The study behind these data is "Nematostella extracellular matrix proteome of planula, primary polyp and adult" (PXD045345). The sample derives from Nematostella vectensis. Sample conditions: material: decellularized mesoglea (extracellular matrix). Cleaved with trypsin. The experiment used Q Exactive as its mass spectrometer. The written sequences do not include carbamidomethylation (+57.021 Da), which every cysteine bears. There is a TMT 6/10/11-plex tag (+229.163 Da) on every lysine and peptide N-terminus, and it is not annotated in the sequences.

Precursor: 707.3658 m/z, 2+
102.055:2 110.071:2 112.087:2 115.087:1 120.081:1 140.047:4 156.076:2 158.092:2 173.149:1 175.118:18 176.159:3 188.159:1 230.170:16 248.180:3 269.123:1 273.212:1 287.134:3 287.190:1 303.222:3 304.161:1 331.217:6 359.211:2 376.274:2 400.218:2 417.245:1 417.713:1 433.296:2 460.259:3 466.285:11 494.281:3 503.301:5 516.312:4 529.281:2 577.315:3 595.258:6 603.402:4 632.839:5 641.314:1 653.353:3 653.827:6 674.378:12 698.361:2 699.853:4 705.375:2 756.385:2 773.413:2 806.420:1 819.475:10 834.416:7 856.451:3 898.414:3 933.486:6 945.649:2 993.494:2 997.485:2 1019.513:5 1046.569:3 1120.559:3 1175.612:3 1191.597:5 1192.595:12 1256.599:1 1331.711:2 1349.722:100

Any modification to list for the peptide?
Yes, as follows: oxidation on M3.

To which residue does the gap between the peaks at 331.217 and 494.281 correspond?
The distance between the peaks is 163.064, which fits the residue mass of tyrosine (Y), 163.063.

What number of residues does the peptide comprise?
Residues: 9.

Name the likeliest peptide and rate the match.
TYM[+15.9949]QEVLER (secure, 99%)

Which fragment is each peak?
immonium E = 102.055, immonium R-NH3 = 112.087, y1-NH3 = 158.092, y1 = 175.118, tag ion = 230.170, y2-NH3 = 287.134, a1 = 303.222, y2 = 304.161, b1 = 331.217, y3-NH3 = 400.218, y3 = 417.245, a2 = 466.285, b2 = 494.281, y4 = 516.312, b3-CH4SO = 577.315, b3 = 641.314, p-H2O^2 = 698.361, b4-CH4SO = 705.375, y6-NH3 = 756.385, y6 = 773.413, b5-CH4SO = 834.416, y7-CH4SO = 856.451, b5 = 898.414, b6-CH4SO = 933.486, b6 = 997.485, y8-CH4SO = 1019.513, b7-CH4SO = 1046.569, b8-CH4SO = 1175.612

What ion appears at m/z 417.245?
m/z 417.245 is identified as y3, representing the last 3 residues (LER), charge 1+.

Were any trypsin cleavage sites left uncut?
No site was missed.

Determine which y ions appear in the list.
y1, y2, y3, y4 and y6.